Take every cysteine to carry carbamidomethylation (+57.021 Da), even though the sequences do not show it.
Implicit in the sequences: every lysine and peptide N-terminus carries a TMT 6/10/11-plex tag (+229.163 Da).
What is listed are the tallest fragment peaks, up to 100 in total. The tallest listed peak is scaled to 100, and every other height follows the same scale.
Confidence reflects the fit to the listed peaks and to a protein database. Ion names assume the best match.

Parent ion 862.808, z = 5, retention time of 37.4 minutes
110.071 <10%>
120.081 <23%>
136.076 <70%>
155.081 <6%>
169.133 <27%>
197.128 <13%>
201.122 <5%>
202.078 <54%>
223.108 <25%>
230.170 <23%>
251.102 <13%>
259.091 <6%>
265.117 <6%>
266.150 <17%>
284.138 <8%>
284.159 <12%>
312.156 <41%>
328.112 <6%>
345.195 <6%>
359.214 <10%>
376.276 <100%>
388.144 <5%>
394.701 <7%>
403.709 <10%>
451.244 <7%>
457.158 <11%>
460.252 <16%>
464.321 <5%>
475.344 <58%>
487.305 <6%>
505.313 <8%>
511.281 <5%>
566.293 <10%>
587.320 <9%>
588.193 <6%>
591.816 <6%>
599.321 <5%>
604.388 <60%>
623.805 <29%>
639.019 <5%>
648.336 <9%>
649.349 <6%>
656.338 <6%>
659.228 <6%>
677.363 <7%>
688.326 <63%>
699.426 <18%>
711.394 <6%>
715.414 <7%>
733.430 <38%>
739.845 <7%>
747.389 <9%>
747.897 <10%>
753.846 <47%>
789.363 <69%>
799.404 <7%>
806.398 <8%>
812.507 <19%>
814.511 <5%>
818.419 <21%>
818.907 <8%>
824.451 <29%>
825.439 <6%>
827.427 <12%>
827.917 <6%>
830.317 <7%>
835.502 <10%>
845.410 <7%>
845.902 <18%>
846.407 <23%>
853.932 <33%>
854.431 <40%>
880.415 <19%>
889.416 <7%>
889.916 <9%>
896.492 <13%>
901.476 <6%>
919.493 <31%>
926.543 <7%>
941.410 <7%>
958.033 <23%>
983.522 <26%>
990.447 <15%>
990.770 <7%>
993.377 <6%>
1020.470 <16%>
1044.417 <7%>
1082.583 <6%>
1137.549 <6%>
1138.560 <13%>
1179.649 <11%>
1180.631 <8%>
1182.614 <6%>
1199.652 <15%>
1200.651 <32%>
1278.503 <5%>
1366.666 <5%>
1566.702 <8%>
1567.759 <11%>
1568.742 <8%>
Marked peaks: 376.276 is y1, 136.076 is imm. Y, 789.363 is b13 2+, 688.326 is b11 2+, 604.388 is y3, 475.344 is y2, 753.846 is b12 2+, 733.430 is y4, 919.493 is b7, 623.805 is b10 2+, 169.133 is internal PV-CO, 983.522 is y6, 223.108 is internal SY-CO, 230.170 is intact tag, 120.081 is imm. F, 846.407 is b14 2+ 13C, 880.415 is b15-H2O 2+, 845.902 is b14 2+, 266.150 is internal PVS-H2O, 460.252 is b7 2+, 1020.470 is b17 2+, 896.492 is y5, 251.102 is internal SY, 197.128 is internal PV, 284.159 is internal PVS, 1179.649 is y8, 457.158 is internal PDDE, 403.709 is b6 2+, 110.071 is imm. H, 566.293 is b9 2+, 889.916 is b15 2+ 13C, 648.336 is b4, 394.701 is b6-H2O 2+, 451.244 is b7-H2O 2+, 715.414 is y4-H2O, 889.416 is b15 2+, 328.112 is internal PDD, 588.193 is internal PDDEM, 259.091 is internal EE, 1082.583 is y7, 901.476 is b7-H2O, 511.281 is b3, 201.122 is internal LS
Leading candidate: GHSHGTLPDDEMALSFDVGVDCHNFYPVSYEEVK, confident
Elemental formula: C185[13C]8H283N45[15N]2O61S2 | Intensity explained: 60% | Bonds covered: 20 of 33 | Observed mass: 4309.004 Da | Order not fixed by the main ion series: G1-S3, G5-T6, P8-D9, F16-D17, V18-Y26

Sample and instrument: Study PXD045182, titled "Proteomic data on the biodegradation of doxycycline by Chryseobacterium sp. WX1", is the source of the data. Sample origin: Chryseobacterium sp. P567. Proteins were digested with trypsin. Instrument used: Orbitrap Exploris 480. Fragmentation used: HCD.